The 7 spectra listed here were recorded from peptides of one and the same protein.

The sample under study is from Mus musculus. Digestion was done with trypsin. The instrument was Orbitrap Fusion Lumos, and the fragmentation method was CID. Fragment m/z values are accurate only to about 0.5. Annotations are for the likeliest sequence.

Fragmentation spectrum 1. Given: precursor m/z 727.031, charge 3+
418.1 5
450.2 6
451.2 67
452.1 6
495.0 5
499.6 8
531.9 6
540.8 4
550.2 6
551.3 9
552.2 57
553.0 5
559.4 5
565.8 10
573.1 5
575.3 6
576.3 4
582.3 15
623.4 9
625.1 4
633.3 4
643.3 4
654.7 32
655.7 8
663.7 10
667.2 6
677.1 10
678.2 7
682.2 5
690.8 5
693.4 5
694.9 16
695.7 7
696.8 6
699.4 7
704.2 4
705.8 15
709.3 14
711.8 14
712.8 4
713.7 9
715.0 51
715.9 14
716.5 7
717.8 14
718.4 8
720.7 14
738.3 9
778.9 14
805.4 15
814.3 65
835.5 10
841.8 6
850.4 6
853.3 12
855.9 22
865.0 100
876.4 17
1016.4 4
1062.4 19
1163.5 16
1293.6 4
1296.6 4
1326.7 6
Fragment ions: 451.2 y1+, 552.2 y2+, 623.4 y3+, 738.3 y4+, 853.3 y5+, 1016.4 y6+, 559.4 y7++, 575.3 b3+, 876.4 b6+, 1062.4 b7+, 531.9 b7++, 1163.5 b8+, 582.3 b8++, 663.7 b9++, 778.9 b11++, 814.3 b12++, 865.0 b13++, 550.2 y7-H2O++, 654.7 b9-H2O++, 805.4 b12-H2O++, 855.9 b13-H2O++, 452.1 y1+ iso1
Proposed peptides:
1. (+304.21)-NGVDGEWTYDDATK(+304.21) (confidence 99%)

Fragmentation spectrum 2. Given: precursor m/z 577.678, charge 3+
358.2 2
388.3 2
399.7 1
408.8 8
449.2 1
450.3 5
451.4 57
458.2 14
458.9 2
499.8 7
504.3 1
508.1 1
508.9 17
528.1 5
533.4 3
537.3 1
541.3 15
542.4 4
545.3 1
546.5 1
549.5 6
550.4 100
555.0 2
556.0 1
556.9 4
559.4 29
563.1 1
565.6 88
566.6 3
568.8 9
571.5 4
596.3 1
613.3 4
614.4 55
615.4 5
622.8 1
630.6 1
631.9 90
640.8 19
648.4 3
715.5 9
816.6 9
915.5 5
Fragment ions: 451.4 y1+, 614.4 y2+, 715.5 y3+, 358.2 y3++, 648.4 b3+, 508.9 b7++, 559.4 b8++, 533.4 y7-H2O++, 499.8 b7-H2O++, 550.4 b8-H2O++, 631.9 b9-H2O++, 408.8 b5++ or y4++, 458.2 y5++ or b6++, 816.6 y4+ or b5+, 615.4 y2+ iso1
Proposed peptides:
1. (+304.21)-ELTPAVTTYK(+304.21) (confidence 99%)

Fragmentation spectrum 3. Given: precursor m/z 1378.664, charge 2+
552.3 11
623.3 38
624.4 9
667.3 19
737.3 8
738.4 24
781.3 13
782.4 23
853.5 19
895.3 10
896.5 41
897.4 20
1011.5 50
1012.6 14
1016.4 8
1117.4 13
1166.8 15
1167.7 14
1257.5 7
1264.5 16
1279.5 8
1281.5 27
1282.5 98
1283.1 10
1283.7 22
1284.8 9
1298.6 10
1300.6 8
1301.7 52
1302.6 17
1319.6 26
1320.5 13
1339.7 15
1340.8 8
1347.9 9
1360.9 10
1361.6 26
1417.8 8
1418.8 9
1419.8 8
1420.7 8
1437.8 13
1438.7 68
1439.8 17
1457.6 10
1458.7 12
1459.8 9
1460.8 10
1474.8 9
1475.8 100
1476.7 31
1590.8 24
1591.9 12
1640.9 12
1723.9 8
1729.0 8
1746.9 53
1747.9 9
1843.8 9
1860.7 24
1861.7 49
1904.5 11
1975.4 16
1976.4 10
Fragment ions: 552.3 y2+, 623.3 y3+, 738.4 y4+, 853.5 y5+, 1016.4 y6+, 1117.4 y7+, 1319.6 y8+, 1418.8 y9+, 1475.8 y10+, 1590.8 y11+, 1746.9 y13+, 667.3 b3+, 781.3 b4+, 896.5 b5+, 1281.5 b9+, 1437.8 b11+, 1301.7 y8-H2O+, 1458.7 y10-NH3+, 1264.5 b9-NH3+, 1420.7 b11-NH3+, 1723.9 b13-NH3+, 624.4 y3+ iso1, 897.4 b5+ iso1, 1320.5 y8+ iso1, 1419.8 y9+ iso1, 1459.8 y10-NH3+ iso1, 1476.7 y10+ iso1, 1591.9 y11+ iso1, 1747.9 y13+ iso1
Proposed peptides:
1. (+304.21)-QYANDNGVDGVW(+15.99)TYDDATK(+304.21) (confidence 90%)

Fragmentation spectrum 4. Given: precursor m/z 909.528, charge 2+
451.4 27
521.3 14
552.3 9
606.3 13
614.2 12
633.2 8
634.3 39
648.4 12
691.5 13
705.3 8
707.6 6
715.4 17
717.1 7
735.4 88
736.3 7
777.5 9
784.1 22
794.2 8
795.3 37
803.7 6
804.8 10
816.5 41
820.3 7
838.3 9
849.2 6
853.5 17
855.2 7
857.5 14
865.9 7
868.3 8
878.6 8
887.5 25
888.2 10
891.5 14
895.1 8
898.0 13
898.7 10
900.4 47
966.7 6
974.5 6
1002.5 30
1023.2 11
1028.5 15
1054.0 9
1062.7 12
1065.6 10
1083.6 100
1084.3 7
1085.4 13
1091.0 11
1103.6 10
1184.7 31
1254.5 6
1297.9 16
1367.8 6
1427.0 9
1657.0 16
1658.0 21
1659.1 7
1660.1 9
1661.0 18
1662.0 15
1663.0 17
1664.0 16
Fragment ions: 451.4 y1+, 715.4 y3+, 816.5 y4+, 1083.6 y7+, 1184.7 y8+, 1297.9 y9+, 521.3 b2+, 634.3 b3+, 735.4 b4+, 1002.5 b7+, 1103.6 b8+, 1367.8 b10+, 1065.6 y7-H2O+, 606.3 a3+, 974.5 a7+, 900.4 p-H2O++, 736.3 b4+ iso1
Proposed peptides:
1. (+304.21)-SELTPAVTTYK(+304.21) (confidence 99%)

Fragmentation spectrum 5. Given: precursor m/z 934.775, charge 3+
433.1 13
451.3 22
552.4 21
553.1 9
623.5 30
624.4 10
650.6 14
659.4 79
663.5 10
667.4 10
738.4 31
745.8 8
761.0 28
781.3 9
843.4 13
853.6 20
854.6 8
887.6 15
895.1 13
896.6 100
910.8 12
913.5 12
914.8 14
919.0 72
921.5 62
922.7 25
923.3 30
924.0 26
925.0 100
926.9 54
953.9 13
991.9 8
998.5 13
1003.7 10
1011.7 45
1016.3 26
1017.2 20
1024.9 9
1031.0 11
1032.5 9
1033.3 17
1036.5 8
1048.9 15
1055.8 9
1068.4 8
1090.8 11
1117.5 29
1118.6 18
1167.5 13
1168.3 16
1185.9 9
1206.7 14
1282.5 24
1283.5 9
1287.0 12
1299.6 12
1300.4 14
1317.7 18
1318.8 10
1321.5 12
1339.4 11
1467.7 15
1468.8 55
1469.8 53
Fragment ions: 451.3 y1+, 552.4 y2+, 623.5 y3+, 738.4 y4+, 853.6 y5+, 1117.5 y7+, 953.9 y14++, 1011.7 y15++, 1068.4 y16++, 1185.9 y18++, 667.4 b3+, 781.3 b4+, 1467.7 b11+, 843.4 b12++, 1033.3 b15++, 1090.8 b16++, 998.5 y6-H2O+, 1317.7 y8-H2O+, 896.6 b5+ or y13++, 624.4 y3+ iso1, 854.6 y5+ iso1, 1118.6 y7+ iso1, 1318.8 y8-H2O+ iso1
Proposed peptides:
1. (+304.21)-QYANDNGVDGEW(+31.99)TYDDATK(+304.21) (confidence 90%)

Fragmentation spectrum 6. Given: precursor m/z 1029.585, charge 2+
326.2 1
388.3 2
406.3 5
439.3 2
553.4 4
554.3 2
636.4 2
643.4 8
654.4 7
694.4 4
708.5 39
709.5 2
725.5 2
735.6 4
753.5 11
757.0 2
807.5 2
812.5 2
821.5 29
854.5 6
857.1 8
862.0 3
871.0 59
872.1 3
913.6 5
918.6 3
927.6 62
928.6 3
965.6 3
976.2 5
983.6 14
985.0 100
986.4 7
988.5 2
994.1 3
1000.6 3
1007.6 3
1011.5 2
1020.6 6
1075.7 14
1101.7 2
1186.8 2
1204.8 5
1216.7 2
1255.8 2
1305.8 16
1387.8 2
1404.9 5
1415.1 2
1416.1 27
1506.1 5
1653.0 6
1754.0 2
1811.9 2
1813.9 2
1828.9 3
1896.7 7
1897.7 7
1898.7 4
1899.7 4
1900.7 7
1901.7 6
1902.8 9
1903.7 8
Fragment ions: 643.4 y6+, 1075.7 y7+, 1204.8 y8+, 1305.8 y9+, 1404.9 y10+, 1653.0 y12+, 406.3 b1+, 553.4 b2+, 654.4 b3+, 753.5 b4+, 854.5 b5+, 983.6 b6+, 1416.1 b7+, 708.5 b7++, 821.5 b9++, 871.0 b10++, 927.6 b11++, 985.0 b12++, 1186.8 y8-H2O+, 636.4 b3-H2O+, 735.6 b4-H2O+, 965.6 b6-H2O+, 725.5 a4+, 1020.6 p-H2O++
Proposed peptides:
1. (+304.21)-TFTVTEK(+304.21)PEVIDA (confidence 99%)

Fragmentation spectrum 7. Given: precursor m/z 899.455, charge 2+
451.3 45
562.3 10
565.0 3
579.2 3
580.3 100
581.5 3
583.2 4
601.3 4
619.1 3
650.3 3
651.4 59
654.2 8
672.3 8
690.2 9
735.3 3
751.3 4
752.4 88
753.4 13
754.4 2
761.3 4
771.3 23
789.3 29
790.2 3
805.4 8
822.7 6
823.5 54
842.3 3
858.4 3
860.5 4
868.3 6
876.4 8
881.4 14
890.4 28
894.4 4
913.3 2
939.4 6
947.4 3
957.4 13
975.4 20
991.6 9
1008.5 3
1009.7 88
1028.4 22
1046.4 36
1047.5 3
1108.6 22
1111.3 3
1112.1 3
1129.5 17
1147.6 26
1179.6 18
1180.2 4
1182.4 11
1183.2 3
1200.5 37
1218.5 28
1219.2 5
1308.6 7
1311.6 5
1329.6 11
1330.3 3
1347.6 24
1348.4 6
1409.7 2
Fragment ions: 451.3 y1+, 580.3 y2+, 651.4 y3+, 752.4 y4+, 823.5 y5+, 894.4 y6+, 1009.7 y7+, 1108.6 y8+, 1179.6 y9+, 1308.6 y10+, 1409.7 y11+, 619.1 b6+, 690.2 b7+, 789.3 b8+, 975.4 b10+, 1046.4 b11+, 1147.6 b12+, 1218.5 b13+, 1347.6 b14+, 562.3 y2-H2O+, 735.3 y4-NH3+, 805.4 y5-H2O+, 991.6 y7-H2O+, 601.3 b6-H2O+, 672.3 b7-H2O+, 771.3 b8-H2O+, 957.4 b10-H2O+, 1028.4 b11-H2O+, 1129.5 b12-H2O+, 1200.5 b13-H2O+, 1329.6 b14-H2O+, 947.4 a10+, 890.4 p-H2O++, 581.5 y2+ iso1, 753.4 y4+ iso1, 790.2 b8+ iso1, 1047.5 b11+ iso1, 1348.4 b14+ iso1
Proposed peptides:
1. GETTTEAVDAATAEK(+304.21) (confidence 99%)

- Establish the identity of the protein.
  Immunoglobulin G-binding protein G (spg, P06654, Streptococcus sp.).

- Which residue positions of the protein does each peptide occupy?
  GETTTEAVDAATAEK (240-254), QYANDNGVDGEWTYDDATK (258-276), NGVDGEWTYDDATK (263-276), TFTVTEKPEVIDA (277-289), SELTPAVTTYK (290-300), ELTPAVTTYK (291-300), QYANDNGVDGVWTYDDATK (328-346).

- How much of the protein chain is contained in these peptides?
  17% of the sequence (77 out of 448 residues).